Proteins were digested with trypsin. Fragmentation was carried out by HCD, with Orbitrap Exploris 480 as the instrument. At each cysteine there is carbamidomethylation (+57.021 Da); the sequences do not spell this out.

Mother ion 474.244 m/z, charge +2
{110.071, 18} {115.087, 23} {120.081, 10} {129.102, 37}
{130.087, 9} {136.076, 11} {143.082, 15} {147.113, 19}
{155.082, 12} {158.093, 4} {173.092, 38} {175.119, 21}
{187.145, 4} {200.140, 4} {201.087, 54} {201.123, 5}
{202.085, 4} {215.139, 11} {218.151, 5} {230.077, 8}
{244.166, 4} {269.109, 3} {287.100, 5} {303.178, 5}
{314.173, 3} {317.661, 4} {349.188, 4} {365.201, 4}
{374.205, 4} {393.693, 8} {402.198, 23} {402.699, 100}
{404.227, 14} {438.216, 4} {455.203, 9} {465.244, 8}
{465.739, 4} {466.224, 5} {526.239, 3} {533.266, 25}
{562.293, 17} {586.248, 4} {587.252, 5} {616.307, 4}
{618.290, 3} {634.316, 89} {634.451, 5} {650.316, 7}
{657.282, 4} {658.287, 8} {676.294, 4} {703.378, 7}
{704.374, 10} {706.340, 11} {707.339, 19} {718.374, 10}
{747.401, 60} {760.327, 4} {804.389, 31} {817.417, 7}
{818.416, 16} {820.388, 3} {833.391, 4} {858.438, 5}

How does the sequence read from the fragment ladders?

The neutral mass of the precursor (m/z 474.244, 2+) is 946.473 Da.

The y ladder begins at 19.018 (water plus a proton) and is read from the C-terminus:
y1 175.119: +156.101 = R
y2 303.178: +128.059 = Q
y3 404.227: +101.049 = T
y4 533.266: +129.039 = E
y5 634.316: +101.050 = T
y6 747.401: +113.085 = L/I
Final y -> MH+: 200.08 = perhaps A + E (order unknown)

b series, read from the N-terminus, starting from a proton (1.007):
b2 201.087: +200.080 = perhaps A + E (order unknown)
b3 314.173: +113.086 = L/I

So far the sequence reads [200.080]LTETQR, with masses in place of the unread parts. Leu and Ile weigh the same, so both are written L.

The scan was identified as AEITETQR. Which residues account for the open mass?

Gap 200.080 -> AE (200.080)
Total: 946.472 Da calculated, 946.473 Da from the precursor.

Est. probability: 0.99
Annotation: 158.093 is y1-NH3, 173.092 is a2, 175.119 is y1, 201.087 is b2, 303.178 is y2, 314.173 is b3, 317.661 is y5²⁺, 365.201 is y6-H2O²⁺, 374.205 is y6²⁺, 404.227 is y3, 465.244 is prec-H2O²⁺, 533.266 is y4, 616.307 is y5-H2O, 634.316 is y5, 747.401 is y6, 858.438 is y7-H2O